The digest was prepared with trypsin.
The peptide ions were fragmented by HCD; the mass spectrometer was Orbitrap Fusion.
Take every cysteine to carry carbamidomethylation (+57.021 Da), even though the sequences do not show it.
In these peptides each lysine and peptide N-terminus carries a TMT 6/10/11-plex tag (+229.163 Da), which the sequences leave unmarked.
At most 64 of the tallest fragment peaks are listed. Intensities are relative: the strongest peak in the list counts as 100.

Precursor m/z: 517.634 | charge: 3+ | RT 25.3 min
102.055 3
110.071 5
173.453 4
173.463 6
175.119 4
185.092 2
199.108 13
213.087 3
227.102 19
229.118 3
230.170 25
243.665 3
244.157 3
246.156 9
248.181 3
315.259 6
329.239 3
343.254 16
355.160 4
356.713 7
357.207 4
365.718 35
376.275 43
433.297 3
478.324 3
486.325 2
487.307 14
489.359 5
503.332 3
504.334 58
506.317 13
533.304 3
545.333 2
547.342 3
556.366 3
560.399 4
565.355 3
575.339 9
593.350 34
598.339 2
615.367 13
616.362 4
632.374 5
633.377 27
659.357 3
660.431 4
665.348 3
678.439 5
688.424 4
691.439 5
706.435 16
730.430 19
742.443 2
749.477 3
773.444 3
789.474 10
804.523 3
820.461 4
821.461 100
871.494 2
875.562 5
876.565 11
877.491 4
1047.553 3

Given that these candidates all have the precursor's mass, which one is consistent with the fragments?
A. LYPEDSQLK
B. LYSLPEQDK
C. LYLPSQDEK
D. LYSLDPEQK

Candidate D: LYSLDPEQK.

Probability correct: 0.99
Fragment assignments:
102.06,immonium E
185.09,DP-CO internal
199.11,PE-CO internal
213.09,DP internal
227.10,PE internal
229.12,LD internal
230.17,tag ion
244.16,y2-NH3++
315.26,a1
343.25,b1
355.16,PEQ internal
356.71,y4-H2O++
357.21,y4-NH3++
365.72,y4++
376.28,y1
478.32,a2
486.33,y2-H2O
487.31,y2-NH3
504.33,y2
506.32,b2
565.36,a3
575.34,b3-H2O
593.35,b3
615.37,y3-H2O
633.38,y3
678.44,a4
688.42,b4-H2O
706.44,b4
730.43,y4
821.46,b5
1047.55,b7